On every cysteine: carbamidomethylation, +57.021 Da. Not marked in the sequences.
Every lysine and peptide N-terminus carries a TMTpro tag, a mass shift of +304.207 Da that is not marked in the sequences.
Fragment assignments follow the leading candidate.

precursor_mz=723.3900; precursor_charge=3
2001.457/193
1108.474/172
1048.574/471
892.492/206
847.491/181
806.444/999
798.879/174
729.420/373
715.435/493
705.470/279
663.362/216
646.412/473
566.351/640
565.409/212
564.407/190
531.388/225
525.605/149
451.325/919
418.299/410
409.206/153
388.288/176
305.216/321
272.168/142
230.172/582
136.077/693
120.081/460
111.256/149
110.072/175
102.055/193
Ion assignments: y1 at 451.33, y2 at 566.35, y3 at 729.42, y4 at 892.49, b1 at 418.30, b2 at 531.39, b3 at 646.41, b4 at 806.44, b6 at 1048.57, imm E at 102.06, imm Y at 136.08, intact tag at 305.22
Rank 1: IIDCLEVEYYDK (secure)
Modifications: only the fixed ones
Molecular formula: C86[13C]14H156N16[15N]4O30S
Calculated mass: 2167.1368 Da
Precursor mass error: +5.2 ppm
Intensity explained: 59%

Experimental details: The sample was sourced from Mus musculus. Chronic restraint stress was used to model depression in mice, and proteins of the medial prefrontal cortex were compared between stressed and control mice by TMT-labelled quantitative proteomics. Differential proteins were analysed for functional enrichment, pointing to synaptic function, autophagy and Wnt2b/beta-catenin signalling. Experimental condition: material: medial prefrontal cortex. Peptides were generated by digestion with trypsin. The peptides were measured on Orbitrap Fusion Lumos.